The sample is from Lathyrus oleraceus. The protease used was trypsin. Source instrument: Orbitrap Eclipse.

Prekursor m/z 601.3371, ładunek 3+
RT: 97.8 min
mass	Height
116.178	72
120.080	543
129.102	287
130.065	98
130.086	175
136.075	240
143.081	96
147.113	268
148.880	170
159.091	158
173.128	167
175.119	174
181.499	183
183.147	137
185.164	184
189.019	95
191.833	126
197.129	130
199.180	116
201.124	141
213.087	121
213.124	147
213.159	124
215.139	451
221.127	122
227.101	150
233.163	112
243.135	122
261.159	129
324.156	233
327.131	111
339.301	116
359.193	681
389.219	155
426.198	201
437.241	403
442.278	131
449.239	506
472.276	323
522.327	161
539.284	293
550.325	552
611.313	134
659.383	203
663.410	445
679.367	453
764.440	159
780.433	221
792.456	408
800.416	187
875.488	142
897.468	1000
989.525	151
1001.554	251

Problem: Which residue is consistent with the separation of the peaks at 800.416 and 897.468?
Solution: For a gap of 97.052, the match is proline (P), with residue mass 97.053.

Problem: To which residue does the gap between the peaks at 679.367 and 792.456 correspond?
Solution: The gap amounts to 113.089; the matching residue is leucine or isoleucine (L/I) at residue mass 113.084.

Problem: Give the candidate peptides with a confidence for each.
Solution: EIPPELILPDNVLPDK
Confidence: 0.99
Next best: none in contention

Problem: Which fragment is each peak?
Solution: 129.10 y1-H2O | 130.09 y1-NH3 | 147.11 y1 | 185.16 internal VL-CO | 213.09 internal PD | 213.16 internal VL | 215.14 a2 | 227.10 internal PE | 243.14 b2 | 324.16 internal PPE | 327.13 internal PDN | 359.19 y3 | 426.20 internal PDNV | 437.24 b4 | 449.24 y8++ | 472.28 y4 | 539.28 internal PDNVL | 550.33 internal PPELI | 663.41 internal PPELIL | 679.37 b6 | 780.43 y14++ | 792.46 b7 | 800.42 y7 | 897.47 y8

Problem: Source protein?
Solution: Gamma carbonic anhydrase 1 (KIW84_060181, A0A9D4W0N5, Pisum sativum), residues 251 to 266.